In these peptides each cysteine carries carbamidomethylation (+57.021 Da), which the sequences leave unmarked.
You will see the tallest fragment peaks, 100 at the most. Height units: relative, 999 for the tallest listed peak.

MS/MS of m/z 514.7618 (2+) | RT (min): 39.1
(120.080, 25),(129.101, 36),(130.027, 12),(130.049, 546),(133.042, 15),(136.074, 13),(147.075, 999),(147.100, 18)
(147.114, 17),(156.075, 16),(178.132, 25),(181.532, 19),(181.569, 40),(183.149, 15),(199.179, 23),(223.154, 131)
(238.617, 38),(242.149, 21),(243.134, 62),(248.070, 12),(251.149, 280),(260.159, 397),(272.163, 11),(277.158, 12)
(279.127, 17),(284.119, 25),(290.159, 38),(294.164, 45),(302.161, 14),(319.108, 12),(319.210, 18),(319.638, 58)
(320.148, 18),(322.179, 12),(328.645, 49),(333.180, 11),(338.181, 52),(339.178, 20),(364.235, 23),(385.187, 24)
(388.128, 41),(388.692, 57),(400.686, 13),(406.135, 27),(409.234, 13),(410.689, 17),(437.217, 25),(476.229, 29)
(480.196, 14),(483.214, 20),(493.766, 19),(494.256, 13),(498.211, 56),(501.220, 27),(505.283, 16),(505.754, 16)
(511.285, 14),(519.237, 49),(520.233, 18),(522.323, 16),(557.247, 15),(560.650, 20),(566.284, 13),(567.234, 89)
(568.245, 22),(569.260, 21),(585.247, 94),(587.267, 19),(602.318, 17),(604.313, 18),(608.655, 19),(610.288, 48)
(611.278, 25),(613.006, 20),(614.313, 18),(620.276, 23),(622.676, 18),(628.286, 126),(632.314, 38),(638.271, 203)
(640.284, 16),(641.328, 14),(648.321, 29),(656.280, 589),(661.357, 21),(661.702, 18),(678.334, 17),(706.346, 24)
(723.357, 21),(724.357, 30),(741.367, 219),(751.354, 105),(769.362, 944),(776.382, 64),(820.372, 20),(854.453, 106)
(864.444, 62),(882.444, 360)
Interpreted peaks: 147.075 y1 | 260.159 y2 | 251.149 b2 | 338.181 b3 | 498.211 b4 | 585.247 b5 | 656.280 b6 | 328.645 b6 2+ | 769.362 b7 | 385.187 b7 2+ | 882.444 b8 | 130.049 y1-NH3 | 242.149 y2-H2O | 243.134 y2-NH3 | 480.196 b4-H2O | 567.234 b5-H2O | 284.119 b5-H2O 2+ | 638.271 b6-H2O | 319.638 b6-H2O 2+ | 751.354 b7-H2O | 864.444 b8-H2O | 223.154 a2 | 557.247 a5 | 628.286 a6 | 741.367 a7 | 854.453 a8 | 505.754 p-H2O 2+ | 248.070 int. SC | 319.108 int. CSA | 406.135 int. SCSA | 133.042 C(cam) immonium
Proposed sequence: HLSCSALLQ, 99%
PTMs: only the fixed ones
Elemental formula: C43H73N13O14S
Monoisotopic mass: 1027.5121 Da
Mass error: -2.9 ppm
Explained intensity: 79%
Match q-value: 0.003
Protein match: Lysozyme C (LYZ, P61626)
Organism: Homo sapiens
Residues the ladder does not order: H1-L2

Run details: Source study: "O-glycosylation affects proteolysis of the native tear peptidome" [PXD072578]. organism=Homo sapiens. Tear proteins reduced (DTT) and alkylated (IAA), passed through 10 kDa filter; filtrate peptides desalted on Strata-X SPE; nanoLC on Ultimate3000 with Orbitrap Eclipse, HCD-product-dependent ETD/EThcD; Byonic search. Sample details: material: tear fluid; extract: endogenous peptides (10 kDa filtrate). The experiment did not involve protease digestion of the sample. MS instrument: Orbitrap Eclipse | fragmentation: HCD.